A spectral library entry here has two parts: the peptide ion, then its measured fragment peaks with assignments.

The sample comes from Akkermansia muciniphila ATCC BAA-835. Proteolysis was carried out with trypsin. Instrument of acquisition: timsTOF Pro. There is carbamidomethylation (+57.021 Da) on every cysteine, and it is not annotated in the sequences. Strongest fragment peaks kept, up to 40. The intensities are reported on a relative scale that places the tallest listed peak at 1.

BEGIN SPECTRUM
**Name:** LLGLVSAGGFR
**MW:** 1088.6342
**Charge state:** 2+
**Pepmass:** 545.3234
mz 1089.635, i 0.07, id precursor
mz 1088.511, i 0.08
mz 991.526, i 0.04
mz 986.538, i 0.07
mz 978.565, i 0.05
mz 976.553, i 0.07, id y10
mz 976.451, i 0.06
mz 920.485, i 0.36
mz 920.473, i 0.06
mz 883.475, i 0.75
mz 863.469, i 1.00, id y9
mz 863.385, i 0.03
mz 845.457, i 0.03, id y9-H2O
mz 823.430, i 0.10
mz 806.451, i 0.18, id y8
mz 786.418, i 0.10
mz 738.383, i 0.03
mz 717.358, i 0.07
mz 715.379, i 0.10
mz 693.366, i 0.89, id y7
mz 676.362, i 0.36
mz 667.338, i 0.05
mz 594.299, i 1.00, id y6
mz 577.277, i 0.03, id y6-NH3
mz 538.298, i 0.04
mz 507.265, i 0.13, id y5
mz 496.345, i 0.03, id b5
mz 488.783, i 0.03, id y10++
mz 481.284, i 0.03
mz 468.353, i 0.06, id a5
mz 442.241, i 0.26
mz 436.228, i 0.12, id y4
mz 419.209, i 0.04, id y4-NH3
mz 404.199, i 0.04
mz 397.281, i 0.11, id b4
mz 383.262, i 0.10, id int LGLV
mz 369.286, i 0.18, id a4
mz 367.202, i 0.04
mz 284.197, i 0.23, id b3
mz 270.178, i 0.03, id int GLV
END SPECTRUM
Conf.: 99%

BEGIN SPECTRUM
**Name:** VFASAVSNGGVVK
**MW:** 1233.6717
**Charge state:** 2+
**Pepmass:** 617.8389
mz 1235.647, i 0.60
mz 1217.673, i 0.17
mz 1136.624, i 0.07
mz 991.539, i 0.11
mz 988.537, i 0.88, id y11
mz 917.504, i 0.82, id y10
mz 830.470, i 0.73, id y9
mz 825.476, i 0.10
mz 760.419, i 0.06
mz 759.430, i 0.77, id y8
mz 660.363, i 1.00, id y7
mz 643.335, i 0.12, id y7-NH3
mz 631.319, i 0.09
mz 573.333, i 0.20, id y6
mz 569.305, i 0.12
mz 568.292, i 0.11
mz 557.297, i 0.09
mz 555.287, i 0.06
mz 552.278, i 0.07
mz 521.282, i 0.06
mz 496.247, i 0.08
mz 486.265, i 0.13, id y11-NH3++
mz 476.245, i 0.11, id b5
mz 459.294, i 0.21, id y5
mz 458.241, i 0.18, id b5-H2O
mz 448.257, i 0.21, id a5
mz 406.217, i 0.08
mz 405.220, i 0.07
mz 387.207, i 0.07, id b4-H2O
mz 377.178, i 0.10, id int FASA
mz 369.186, i 0.06
mz 352.158, i 0.07
mz 345.248, i 0.06, id y3
mz 336.184, i 0.06
mz 318.179, i 0.22, id b3
mz 300.169, i 0.06, id b3-H2O
mz 284.160, i 0.06
mz 247.142, i 0.10, id b2
mz 230.112, i 0.06, id int ASA
mz 219.147, i 0.19, id a2
END SPECTRUM
Conf.: 99%

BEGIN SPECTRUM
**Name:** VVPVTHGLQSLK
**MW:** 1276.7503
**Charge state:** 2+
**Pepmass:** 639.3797
mz 1277.754, i 0.15, id precursor
mz 1178.685, i 0.05, id y11
mz 1079.672, i 0.01
mz 1079.620, i 1.00, id y10
mz 1061.605, i 0.06, id y10-H2O
mz 982.563, i 0.01, id y9
mz 982.552, i 0.01
mz 933.518, i 0.01
mz 915.502, i 0.02
mz 883.497, i 0.12, id y8
mz 819.427, i 0.03
mz 782.449, i 0.06, id y7
mz 733.395, i 0.01
mz 645.391, i 0.07, id y6
mz 605.335, i 0.02, id int PVTHGL
mz 589.342, i 0.02
mz 298.177, i 0.02, id int PVT
END SPECTRUM
Conf.: 99%

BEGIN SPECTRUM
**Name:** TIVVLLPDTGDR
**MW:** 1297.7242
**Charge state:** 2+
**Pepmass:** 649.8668
mz 1300.653, i 0.04
mz 1254.629, i 0.01
mz 1084.598, i 0.19, id y10
mz 1036.540, i 0.02
mz 985.526, i 0.20, id y9
mz 949.501, i 0.01
mz 886.461, i 0.32, id y8
mz 836.422, i 0.02
mz 773.376, i 0.38, id y7
mz 773.336, i 0.01
mz 660.295, i 0.02, id y6
mz 660.292, i 1.00
mz 660.251, i 0.02
mz 643.266, i 0.04, id y6-NH3
mz 641.829, i 0.01
mz 639.441, i 0.08, id b6
mz 621.434, i 0.04, id b6-H2O
mz 621.417, i 0.01
mz 611.447, i 0.02, id a6
mz 563.238, i 0.02, id y5
mz 540.376, i 0.03
mz 526.358, i 0.19, id b5
mz 522.359, i 0.04
mz 509.765, i 0.02
mz 508.345, i 0.07, id b5-H2O
mz 498.362, i 0.02, id a5
mz 481.339, i 0.02
mz 448.213, i 0.10, id y4
mz 443.736, i 0.01, id y8++
mz 427.290, i 0.06
mz 425.312, i 0.04, id int IVVL
mz 413.273, i 0.21, id b4
mz 395.265, i 0.03, id b4-H2O
mz 385.280, i 0.02, id a4
mz 326.242, i 0.01, id int VLL
mz 314.207, i 0.20, id b3
mz 312.228, i 0.06, id int IVV
mz 312.216, i 0.01
mz 269.186, i 0.01
mz 215.140, i 0.05, id b2
END SPECTRUM
Conf.: 99%